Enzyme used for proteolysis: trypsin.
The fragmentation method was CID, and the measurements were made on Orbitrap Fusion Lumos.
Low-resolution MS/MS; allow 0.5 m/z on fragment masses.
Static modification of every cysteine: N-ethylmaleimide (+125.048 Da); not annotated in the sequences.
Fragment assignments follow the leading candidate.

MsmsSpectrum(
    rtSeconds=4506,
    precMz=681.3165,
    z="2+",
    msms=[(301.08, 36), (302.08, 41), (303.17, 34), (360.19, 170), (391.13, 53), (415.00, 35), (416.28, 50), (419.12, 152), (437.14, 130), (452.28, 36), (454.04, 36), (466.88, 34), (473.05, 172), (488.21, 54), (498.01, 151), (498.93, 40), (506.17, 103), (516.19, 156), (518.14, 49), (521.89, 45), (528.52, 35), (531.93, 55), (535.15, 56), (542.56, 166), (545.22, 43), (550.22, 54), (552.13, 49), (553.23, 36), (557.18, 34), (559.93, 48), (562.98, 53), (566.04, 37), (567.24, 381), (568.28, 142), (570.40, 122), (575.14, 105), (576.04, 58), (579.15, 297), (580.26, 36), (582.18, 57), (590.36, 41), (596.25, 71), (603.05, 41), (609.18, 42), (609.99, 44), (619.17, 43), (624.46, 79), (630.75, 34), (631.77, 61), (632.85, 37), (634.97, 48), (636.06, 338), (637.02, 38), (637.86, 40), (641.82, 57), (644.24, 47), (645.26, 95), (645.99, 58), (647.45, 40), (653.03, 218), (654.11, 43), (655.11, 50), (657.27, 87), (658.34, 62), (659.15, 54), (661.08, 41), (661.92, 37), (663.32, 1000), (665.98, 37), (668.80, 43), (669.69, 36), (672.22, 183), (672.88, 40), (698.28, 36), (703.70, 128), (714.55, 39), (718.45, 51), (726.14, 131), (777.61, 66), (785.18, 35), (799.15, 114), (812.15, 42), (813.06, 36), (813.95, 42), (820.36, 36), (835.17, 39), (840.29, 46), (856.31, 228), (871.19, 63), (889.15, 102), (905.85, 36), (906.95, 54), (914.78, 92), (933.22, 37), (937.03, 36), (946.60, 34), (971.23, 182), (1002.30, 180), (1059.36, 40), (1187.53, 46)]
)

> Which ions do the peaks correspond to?
636.06,y5
579.15,y9²⁺
856.31,y7
653.03,y10²⁺
672.22,prec-H2O²⁺
971.23,y8
1002.30,b8
473.05,y4
360.19,y3
726.14,b6
799.15,y6
506.17,b4
889.15,b7
871.19,b7-H2O
562.98,b5
391.13,b3
619.17,y5-NH3
1059.36,b9
637.02,y5 isotope

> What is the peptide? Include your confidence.
GFWDGYYLGQR
Assignment confidence: high

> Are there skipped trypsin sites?
The peptide contains none.

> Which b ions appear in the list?
b3, b4, b5, b6, b7, b8 and b9.

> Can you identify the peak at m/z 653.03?
The peak at m/z 653.03 is assigned to y10²⁺, which represents the last 10 residues (FWDGYYLGQR), charge 2+.

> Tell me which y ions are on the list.
y3, y4, y5, y6, y7, y8, y9 and y10.